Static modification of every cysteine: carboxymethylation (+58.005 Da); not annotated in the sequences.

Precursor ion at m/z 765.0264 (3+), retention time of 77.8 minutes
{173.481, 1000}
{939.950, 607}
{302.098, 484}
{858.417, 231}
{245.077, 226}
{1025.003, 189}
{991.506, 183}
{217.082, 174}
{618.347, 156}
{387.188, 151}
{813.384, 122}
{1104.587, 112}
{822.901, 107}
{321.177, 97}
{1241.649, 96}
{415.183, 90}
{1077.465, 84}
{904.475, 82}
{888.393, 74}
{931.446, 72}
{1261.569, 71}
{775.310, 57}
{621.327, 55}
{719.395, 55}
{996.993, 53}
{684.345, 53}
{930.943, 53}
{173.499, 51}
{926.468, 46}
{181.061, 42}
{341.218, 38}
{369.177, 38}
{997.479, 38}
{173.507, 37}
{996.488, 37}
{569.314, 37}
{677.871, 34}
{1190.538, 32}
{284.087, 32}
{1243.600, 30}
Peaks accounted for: 217.082 -> a2, 245.077 -> b2, 284.087 -> b3-H2O, 302.098 -> b3, 321.177 -> y3, 387.188 -> a4, 415.183 -> b4, 618.347 -> y6, 621.327 -> y12++, 677.871 -> y13++, 719.395 -> y7, 822.901 -> y15++, 858.417 -> y16++, 904.475 -> y9, 930.943 -> y17-H2O++, 931.446 -> y17-H2O++ iso1, 939.950 -> y17++, 991.506 -> y10, 996.488 -> y18++, 996.993 -> y18++ iso1, 1025.003 -> y19++, 1104.587 -> y11, 1241.649 -> y12
Peptide candidates:
- DEGIYACELHLSGQTPSISSK [firm, 99%]
Mods: only the fixed ones; Formula: C97H153N25O37S; Precursor mass error: -0.3 ppm; Intensity explained: 65%; Residues whose order the peaks leave open: D1-E2, C7-E8, G13-Q14, P16-I18, S19-K21

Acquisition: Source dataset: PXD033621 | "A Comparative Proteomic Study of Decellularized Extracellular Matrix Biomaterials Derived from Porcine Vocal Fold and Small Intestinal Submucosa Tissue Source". Source species: Sus scrofa. Sample details: material: small intestinal submucosa; treatment: decellularized (commercial). Digested with trypsin. The instrument in this experiment was Orbitrap Fusion.